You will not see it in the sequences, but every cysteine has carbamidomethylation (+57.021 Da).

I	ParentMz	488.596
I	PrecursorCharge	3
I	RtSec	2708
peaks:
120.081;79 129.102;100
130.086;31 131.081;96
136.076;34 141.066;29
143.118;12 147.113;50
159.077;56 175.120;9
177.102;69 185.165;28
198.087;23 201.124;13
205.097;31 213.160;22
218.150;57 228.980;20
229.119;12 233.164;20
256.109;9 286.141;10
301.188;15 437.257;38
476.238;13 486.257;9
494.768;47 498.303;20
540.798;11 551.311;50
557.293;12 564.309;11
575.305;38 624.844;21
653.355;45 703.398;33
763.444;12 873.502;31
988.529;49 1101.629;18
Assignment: GTGFLDGLKVEEAK (0.99)
Molecular formula: C65H106N16O22; Explained intensity: 75%; Backbone bonds with an ion: 9 of 13; Neutral mass: 1462.766 Da
Fragment assignments: F immonium at 120.08; y1-H2O at 129.10; y1-NH3 at 130.09; a2 at 131.08; b2-H2O at 141.07; y1 at 147.11; b2 at 159.08; int. GF-CO at 177.10; b3-H2O at 198.09; y2-NH3 at 201.12; int. GF at 205.10; y2 at 218.15; int. LD at 229.12; int. LDG at 286.14; y8 2+ at 437.26; y4 at 476.24; b10-NH3 2+ at 486.26; y10 2+ at 551.31; y5-H2O at 557.29; y5 at 575.31; y11 2+ at 624.84; y12 2+ at 653.36; y6 at 703.40; y8 at 873.50; y10 at 1101.63

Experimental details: The sample: organism: Metallosphaera javensis and Candidatus Micrarchaeota ARM-1; material: whole cells; treatment: co-culture with symbiont ARM-1. The enzyme used for digestion was trypsin. Spectra from Orbitrap Exploris 480, fragmentation method HCD.